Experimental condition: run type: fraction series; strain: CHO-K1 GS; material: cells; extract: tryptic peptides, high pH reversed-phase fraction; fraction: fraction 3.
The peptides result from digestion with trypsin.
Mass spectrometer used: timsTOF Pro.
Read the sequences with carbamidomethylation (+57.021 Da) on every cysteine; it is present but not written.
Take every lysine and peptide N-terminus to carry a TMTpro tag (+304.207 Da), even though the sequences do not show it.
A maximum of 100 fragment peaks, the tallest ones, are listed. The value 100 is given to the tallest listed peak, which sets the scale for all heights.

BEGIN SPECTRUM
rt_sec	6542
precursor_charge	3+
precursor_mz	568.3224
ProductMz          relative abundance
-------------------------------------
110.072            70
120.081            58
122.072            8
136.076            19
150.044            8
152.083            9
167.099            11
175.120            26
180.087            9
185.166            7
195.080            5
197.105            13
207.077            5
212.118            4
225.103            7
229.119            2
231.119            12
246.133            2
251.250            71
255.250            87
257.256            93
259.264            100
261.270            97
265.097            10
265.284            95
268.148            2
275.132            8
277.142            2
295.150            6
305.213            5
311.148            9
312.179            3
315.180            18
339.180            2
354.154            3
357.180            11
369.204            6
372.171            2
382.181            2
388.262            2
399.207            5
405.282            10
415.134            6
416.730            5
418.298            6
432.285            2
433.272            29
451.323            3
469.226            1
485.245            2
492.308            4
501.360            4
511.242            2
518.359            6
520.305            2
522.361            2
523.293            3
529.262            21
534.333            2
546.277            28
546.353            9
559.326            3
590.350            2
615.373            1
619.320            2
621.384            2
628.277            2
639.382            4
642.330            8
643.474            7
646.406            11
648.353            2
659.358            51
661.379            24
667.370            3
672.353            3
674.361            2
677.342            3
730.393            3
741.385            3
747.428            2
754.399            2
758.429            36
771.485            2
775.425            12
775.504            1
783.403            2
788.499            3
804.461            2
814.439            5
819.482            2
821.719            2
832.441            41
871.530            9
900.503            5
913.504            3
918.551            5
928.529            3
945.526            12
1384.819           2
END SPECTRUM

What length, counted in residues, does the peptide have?
Number of residues: 12.

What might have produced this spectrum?
QLDNGLVLFSHR (confident)

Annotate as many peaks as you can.
110.072 (H immonium), 120.081 (F immonium), 175.120 (y1), 295.150 (y2-NH3), 305.213 (whole tag), 312.179 (y2), 382.181 (y3-NH3), 399.207 (y3), 405.282 (a1), 433.272 (b1), 485.245 (int. LFSH), 518.359 (a2), 546.277 (y4), 546.353 (b2), 642.330 (y5-NH3), 659.358 (y5), 661.379 (b3), 747.428 (a4), 758.429 (y6), 775.425 (b4), 814.439 (b5-H2O), 832.441 (b5), 928.529 (y8), 945.526 (b6)

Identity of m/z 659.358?
The peak at m/z 659.358 is the ion y5, which here means the last 5 residues (LFSHR), charge 1+.